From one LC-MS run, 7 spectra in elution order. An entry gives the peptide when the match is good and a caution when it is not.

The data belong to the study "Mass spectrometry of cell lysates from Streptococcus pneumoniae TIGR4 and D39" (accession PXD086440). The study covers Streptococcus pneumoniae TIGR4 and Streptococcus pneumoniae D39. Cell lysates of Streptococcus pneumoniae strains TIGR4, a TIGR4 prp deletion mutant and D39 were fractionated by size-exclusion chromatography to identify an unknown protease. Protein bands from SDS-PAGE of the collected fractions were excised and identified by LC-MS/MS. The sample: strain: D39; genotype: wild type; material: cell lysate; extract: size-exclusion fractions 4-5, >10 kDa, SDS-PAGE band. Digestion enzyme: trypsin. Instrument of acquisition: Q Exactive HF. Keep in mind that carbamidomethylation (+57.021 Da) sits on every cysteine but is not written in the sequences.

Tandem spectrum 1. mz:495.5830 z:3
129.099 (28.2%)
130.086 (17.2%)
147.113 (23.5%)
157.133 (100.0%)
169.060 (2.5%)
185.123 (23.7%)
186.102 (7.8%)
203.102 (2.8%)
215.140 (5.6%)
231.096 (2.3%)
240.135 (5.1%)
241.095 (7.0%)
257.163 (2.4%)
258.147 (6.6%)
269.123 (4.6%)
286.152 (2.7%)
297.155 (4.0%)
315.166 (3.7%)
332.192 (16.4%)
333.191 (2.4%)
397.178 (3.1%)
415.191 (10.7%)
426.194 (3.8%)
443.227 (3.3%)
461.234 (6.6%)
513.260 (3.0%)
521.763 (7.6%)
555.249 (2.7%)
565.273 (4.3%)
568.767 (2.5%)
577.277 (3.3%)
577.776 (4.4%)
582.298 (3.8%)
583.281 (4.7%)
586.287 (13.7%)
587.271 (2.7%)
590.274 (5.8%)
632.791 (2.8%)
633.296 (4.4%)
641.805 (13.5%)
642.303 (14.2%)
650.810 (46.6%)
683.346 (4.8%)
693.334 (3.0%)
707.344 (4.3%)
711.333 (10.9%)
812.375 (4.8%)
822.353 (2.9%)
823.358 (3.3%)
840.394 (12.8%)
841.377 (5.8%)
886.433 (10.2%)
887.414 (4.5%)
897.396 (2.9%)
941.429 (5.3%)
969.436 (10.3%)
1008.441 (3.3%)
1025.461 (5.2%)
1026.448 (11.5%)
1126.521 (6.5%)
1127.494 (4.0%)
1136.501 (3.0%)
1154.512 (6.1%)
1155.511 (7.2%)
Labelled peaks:
| m/z | ion |
|---|---|
| 147.113 | y1 |
| 332.192 | y3 |
| 461.234 | y4 |
| 590.274 | y5 |
| 886.433 | y8 |
| 521.763 | y9++ |
| 586.287 | y10++ |
| 650.810 | y11++ |
| 707.344 | y12++ |
| 577.277 | b10++ |
| 130.086 | y1-NH3 |
| 258.147 | y2-NH3 |
| 315.166 | y3-NH3 |
| 443.227 | y4-H2O |
| 513.260 | y9-NH3++ |
| 577.776 | y10-NH3++ |
| 641.805 | y11-H2O++ |
| 642.303 | y11-NH3++ |
| 568.767 | b10-NH3++ |
| 157.133 | a2 |
| 286.152 | int. ER |
| 297.155 | int. PAQ |
| 415.191 | int. EER |
| 426.194 | int. PAQE |
What it could be:
- ALEERPAQEEGQK (99%)
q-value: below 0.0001

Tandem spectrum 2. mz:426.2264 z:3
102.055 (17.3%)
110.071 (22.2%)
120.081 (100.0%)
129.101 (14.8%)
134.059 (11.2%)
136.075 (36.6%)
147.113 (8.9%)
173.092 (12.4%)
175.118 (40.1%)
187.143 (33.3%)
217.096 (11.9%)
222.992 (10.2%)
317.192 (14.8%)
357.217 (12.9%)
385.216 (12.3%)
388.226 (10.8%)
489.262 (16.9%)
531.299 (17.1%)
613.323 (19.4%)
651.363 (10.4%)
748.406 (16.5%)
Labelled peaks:
| m/z | ion |
|---|---|
| 175.118 | y1 |
| 651.363 | y5 |
| 748.406 | y6 |
| 187.143 | a2 |
| 102.055 | immonium E |
| 136.075 | immonium Y |
What it could be:
- TIAENPANYKR (90%)
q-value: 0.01

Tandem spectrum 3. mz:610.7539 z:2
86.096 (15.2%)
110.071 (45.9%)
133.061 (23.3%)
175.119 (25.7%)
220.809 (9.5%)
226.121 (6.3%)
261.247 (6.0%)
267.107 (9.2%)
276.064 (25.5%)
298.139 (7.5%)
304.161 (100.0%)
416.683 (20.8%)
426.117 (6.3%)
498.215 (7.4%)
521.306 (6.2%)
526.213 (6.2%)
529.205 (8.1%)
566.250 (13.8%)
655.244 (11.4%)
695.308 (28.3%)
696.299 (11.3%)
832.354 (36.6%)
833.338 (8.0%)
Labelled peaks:
| m/z | ion |
|---|---|
| 175.119 | y1 |
| 304.161 | y2 |
| 566.250 | y4 |
| 695.308 | y5 |
| 832.354 | y6 |
| 416.683 | y6++ |
| 276.064 | b2 |
| 526.213 | b4 |
| 655.244 | b5 |
| 498.215 | a4 |
| 267.107 | int. HE |
| 529.205 | int. HEFD |
| 86.096 | immonium L/I |
| 110.071 | immonium H |
What it could be:
- DCLHEFDER (99%)
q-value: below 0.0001

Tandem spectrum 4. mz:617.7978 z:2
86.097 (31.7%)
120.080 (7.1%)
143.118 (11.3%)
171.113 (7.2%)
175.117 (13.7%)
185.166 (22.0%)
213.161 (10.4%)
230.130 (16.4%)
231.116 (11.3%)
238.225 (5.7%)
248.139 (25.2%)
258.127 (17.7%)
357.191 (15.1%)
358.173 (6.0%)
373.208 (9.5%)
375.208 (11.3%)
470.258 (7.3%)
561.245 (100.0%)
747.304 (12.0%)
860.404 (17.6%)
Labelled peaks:
| m/z | ion |
|---|---|
| 175.117 | y1 |
| 561.245 | y4 |
| 747.304 | y6 |
| 860.404 | y7 |
| 375.208 | b3 |
| 258.127 | b2-H2O |
| 357.191 | b3-H2O |
| 358.173 | b3-NH3 |
| 248.139 | a2 |
| 185.166 | int. VI-CO |
| 213.161 | int. VI |
| 86.097 | immonium L/I |
| 120.080 | immonium F |
What it could be:
- QFVIADPCER (90%)
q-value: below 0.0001

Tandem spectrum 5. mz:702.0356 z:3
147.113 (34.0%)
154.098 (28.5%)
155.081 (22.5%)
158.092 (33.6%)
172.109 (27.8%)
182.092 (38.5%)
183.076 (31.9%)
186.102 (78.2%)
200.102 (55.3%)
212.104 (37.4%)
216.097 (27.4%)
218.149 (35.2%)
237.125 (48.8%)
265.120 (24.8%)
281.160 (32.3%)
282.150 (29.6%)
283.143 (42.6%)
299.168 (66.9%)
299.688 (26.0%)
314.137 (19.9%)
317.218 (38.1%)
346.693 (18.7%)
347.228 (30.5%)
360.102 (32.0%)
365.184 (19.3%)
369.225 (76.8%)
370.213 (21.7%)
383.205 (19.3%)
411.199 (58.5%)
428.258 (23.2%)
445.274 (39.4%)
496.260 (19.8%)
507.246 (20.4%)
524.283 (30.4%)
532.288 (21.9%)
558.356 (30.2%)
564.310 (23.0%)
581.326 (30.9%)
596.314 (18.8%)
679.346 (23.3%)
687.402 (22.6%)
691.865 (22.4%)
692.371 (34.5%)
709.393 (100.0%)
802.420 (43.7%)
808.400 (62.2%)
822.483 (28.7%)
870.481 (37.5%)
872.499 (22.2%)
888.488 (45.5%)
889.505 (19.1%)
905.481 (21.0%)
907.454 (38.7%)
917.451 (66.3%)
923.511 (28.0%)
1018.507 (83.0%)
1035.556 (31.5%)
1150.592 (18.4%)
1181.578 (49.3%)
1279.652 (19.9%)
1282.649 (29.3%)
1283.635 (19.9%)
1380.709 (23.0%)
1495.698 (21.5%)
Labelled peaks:
| m/z | ion |
|---|---|
| 147.113 | y1 |
| 218.149 | y2 |
| 317.218 | y3 |
| 445.274 | y4 |
| 558.356 | y5 |
| 687.402 | y6 |
| 802.420 | y7 |
| 917.451 | y8 |
| 1018.507 | y9 |
| 1181.578 | y10 |
| 709.393 | b7 |
| 822.483 | b8 |
| 428.258 | y4-NH3 |
| 564.310 | b6-NH3 |
| 692.371 | b7-NH3 |
| 346.693 | b7-NH3++ |
| 360.102 | int. DDE |
| 411.199 | int. PNAQ |
| 524.283 | int. PNAQI |
What it could be:
- LGKPNAQITYTDDEIQVAK (99%)
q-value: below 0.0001
Another precursor seems to contribute: NAIANQDTEDKVEFYPPR [z=3] - b3 299.168, y3 369.225, y4 532.288, y6 808.400, y8 1035.556, y9 1150.592, y12 1495.698

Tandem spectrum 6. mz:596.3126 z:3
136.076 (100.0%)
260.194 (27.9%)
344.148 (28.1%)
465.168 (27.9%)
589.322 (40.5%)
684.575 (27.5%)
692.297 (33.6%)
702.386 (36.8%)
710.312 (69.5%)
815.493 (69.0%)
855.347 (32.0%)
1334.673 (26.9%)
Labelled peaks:
| m/z | ion |
|---|---|
| 260.194 | y2 |
| 589.322 | y5 |
| 815.493 | y7 |
| 710.312 | b6 |
| 465.168 | b4-H2O |
| 692.297 | b6-H2O |
| 855.347 | b7-H2O |
| 344.148 | int. IDD |
| 136.076 | immonium Y |
What it could be:
- EHTDLNYVLIDDVIK (90%)
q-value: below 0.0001

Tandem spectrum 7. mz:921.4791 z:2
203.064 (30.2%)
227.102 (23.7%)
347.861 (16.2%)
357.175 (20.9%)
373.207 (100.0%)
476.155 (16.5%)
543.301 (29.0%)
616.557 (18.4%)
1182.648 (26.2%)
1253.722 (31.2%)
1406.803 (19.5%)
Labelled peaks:
| m/z | ion |
|---|---|
| 373.207 | y3 |
| 1253.722 | y12 |
| 476.155 | b5 |
| 203.064 | int. DS |
| 227.102 | int. PE |
| 357.175 | int. IDQ |
What it could be:
- ADSDSLAAVIDQLGLPEK (60%)
- none of these (40%)